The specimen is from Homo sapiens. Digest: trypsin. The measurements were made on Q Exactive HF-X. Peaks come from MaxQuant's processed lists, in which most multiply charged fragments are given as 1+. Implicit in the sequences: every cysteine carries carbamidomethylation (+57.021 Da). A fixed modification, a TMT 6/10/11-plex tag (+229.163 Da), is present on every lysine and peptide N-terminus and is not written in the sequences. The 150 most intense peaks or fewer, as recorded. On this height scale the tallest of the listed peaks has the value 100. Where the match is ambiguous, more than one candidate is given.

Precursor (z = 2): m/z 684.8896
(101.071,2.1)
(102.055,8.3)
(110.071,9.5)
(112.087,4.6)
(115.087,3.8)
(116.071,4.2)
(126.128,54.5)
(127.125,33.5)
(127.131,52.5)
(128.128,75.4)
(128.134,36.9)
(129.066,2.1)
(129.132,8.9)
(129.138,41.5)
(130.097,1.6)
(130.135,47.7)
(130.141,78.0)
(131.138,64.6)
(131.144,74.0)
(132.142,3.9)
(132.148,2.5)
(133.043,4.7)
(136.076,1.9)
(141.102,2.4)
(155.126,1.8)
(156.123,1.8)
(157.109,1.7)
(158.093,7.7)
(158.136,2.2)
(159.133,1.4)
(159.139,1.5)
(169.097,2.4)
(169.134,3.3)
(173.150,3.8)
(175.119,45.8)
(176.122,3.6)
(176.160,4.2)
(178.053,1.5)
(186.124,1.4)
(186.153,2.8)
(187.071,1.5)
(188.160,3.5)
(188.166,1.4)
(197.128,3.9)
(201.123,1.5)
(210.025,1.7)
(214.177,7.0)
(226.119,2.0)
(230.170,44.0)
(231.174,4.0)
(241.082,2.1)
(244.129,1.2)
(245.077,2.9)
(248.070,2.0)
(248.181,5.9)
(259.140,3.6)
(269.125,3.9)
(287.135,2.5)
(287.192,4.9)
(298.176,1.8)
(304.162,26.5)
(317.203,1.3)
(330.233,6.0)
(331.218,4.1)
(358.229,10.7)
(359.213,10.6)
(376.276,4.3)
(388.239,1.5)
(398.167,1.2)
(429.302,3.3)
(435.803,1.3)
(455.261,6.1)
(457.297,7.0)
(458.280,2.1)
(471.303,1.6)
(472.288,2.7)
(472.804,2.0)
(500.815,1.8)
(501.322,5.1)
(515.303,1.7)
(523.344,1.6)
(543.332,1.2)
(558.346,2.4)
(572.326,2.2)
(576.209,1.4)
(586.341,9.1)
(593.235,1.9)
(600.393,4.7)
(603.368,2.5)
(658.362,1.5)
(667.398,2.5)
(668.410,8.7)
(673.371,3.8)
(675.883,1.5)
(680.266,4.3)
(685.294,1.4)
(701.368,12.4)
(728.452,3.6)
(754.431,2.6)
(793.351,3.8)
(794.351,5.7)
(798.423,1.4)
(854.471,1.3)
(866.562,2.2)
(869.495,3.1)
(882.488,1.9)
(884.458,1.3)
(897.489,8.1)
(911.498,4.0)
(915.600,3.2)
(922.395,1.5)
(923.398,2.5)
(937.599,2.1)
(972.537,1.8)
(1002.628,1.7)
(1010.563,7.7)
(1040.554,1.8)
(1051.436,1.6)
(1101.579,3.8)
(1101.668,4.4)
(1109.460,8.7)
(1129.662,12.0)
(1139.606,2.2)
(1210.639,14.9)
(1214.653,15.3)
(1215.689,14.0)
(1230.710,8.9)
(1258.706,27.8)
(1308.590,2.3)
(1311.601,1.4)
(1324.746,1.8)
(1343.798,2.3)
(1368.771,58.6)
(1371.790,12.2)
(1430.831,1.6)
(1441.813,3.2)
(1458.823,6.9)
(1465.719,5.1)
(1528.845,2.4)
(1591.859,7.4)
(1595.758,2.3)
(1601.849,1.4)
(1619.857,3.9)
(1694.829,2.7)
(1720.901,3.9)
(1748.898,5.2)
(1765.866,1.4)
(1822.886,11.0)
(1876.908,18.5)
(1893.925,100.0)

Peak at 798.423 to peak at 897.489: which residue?
Spacing 99.066 -> valine (V), residue mass 99.068.

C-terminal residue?
Arginine, R.

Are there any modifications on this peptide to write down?
Negative.

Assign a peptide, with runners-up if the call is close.
EVGGEPVPVTR
Certainty: 0.99

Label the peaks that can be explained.
102.06 -> immonium E, 112.09 -> immonium R-NH3, 126.13 -> tag reporter, 127.13 -> tag reporter, 127.13 -> tag reporter, 128.13 -> tag reporter, 128.13 -> tag reporter, 129.13 -> tag reporter, 129.14 -> tag reporter, 130.14 -> tag reporter, 130.14 -> tag reporter, 131.14 -> tag reporter, 131.14 -> tag reporter, 132.14 -> tag reporter M+1, 132.15 -> tag reporter M+1, 157.11 -> y_1-H2O, 158.09 -> y_1-NH3, 175.12 -> y_1, 176.12 -> y_1 M+1, 230.17 -> whole tag, 231.17 -> whole tag M+1, 259.14 -> y_2-NH3, 331.22 -> a_1, 359.21 -> b_1, 455.26 -> y_4-NH3, 458.28 -> b_2, 472.29 -> y_4, 515.30 -> b_3, 572.33 -> b_4, 668.41 -> y_6, 673.37 -> a_5, 675.88 -> precursor-H2O^2, 701.37 -> b_5, 798.42 -> b_6, 854.47 -> y_8, 869.50 -> a_7, 897.49 -> b_7, 911.50 -> y_9, 1010.56 -> y_10, 1368.77 -> precursor